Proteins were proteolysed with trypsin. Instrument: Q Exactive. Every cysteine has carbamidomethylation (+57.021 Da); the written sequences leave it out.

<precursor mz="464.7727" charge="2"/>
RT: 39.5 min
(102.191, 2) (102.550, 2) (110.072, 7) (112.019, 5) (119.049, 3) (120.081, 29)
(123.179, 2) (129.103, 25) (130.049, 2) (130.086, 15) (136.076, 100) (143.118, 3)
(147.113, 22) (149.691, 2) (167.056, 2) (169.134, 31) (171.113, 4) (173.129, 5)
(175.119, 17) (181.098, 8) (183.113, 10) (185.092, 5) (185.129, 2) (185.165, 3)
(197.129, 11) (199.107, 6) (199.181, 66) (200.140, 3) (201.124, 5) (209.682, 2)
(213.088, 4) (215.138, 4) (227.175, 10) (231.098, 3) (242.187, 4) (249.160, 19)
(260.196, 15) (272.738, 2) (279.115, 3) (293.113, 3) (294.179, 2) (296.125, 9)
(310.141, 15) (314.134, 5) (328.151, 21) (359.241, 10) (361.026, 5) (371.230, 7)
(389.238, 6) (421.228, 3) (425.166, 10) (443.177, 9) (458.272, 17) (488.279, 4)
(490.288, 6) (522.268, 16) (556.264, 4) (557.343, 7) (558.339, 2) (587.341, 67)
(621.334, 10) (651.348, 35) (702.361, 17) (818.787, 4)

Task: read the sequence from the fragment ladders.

The neutral mass is 927.531 Da for the 2+ precursor at m/z 464.7727.

In the y series, reading runs from the C-terminus and begins at water plus a proton (19.018):
y1 147.113: +128.095 = K
y2 260.196: +113.083 = L/I
y3 389.238: +129.042 = E
y4 490.288: +101.050 = T
y5 587.341: +97.053 = P
y6 702.361: +115.020 = D
The whole peptide (MH+) lies 226.18 above the last y ion, matching possibly L/I + L/I

What the steps support is <gap 226.18>DPTELK; they leave the rest open. L is written for L/I.

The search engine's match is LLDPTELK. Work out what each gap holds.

Gap 226.18 -> LL (226.168)
Whole peptide: calculated 927.528 Da, measured 927.531.

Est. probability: 0.99
Assigned peaks: y1-18 = 129.103; y1-17 = 130.086; y1 = 147.113; a2 = 199.181; b2 = 227.175; y2-18 = 242.187; y2 = 260.196; y5^2 = 294.179; int(DPT-18) = 296.125; int(PTE-18) = 310.141; int(DPT) = 314.134; int(PTE) = 328.151; y3-18 = 371.230; y3 = 389.238; int(DPTE) = 443.177; y4 = 490.288; y5 = 587.341; y6 = 702.361